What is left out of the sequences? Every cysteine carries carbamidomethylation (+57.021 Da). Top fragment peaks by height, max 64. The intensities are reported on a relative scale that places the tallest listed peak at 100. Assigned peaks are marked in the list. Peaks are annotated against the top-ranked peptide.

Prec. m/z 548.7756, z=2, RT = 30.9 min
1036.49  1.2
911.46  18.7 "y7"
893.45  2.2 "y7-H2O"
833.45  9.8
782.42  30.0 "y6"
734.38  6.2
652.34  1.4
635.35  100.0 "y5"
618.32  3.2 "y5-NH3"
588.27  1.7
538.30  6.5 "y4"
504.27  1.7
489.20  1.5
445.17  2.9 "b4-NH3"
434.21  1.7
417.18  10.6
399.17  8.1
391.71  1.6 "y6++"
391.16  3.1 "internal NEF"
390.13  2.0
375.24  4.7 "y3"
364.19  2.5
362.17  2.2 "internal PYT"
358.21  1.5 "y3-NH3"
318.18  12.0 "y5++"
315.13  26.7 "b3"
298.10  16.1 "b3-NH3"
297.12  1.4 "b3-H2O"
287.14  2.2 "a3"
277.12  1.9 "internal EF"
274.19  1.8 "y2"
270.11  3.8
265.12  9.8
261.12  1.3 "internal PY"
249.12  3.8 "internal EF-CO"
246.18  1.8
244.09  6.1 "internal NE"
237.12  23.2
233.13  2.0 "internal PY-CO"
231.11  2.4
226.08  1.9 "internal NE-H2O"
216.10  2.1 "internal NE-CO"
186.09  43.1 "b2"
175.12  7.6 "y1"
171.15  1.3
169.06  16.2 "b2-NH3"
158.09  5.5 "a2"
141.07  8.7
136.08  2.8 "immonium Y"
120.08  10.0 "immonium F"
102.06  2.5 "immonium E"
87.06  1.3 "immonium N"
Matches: {"ANEFPYTVR": 0.99}
Modifications: none
Elemental formula: C50H73N13O15
Matched intensity: 78%
Bonds covered: 7 of 8
Likely also present: TYVVMEEVK, charge 2, m/z 549.28; its peaks: 246.18 is y2 | 265.12 is b2 | 364.19 is b3 | 504.27 is y4 | 734.38 is y6 | 833.45 is y7

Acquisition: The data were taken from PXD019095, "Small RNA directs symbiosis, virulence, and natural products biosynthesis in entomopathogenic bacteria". Source organism: Photorhabdus laumondii. Digested with trypsin. These spectra were measured on Q Exactive.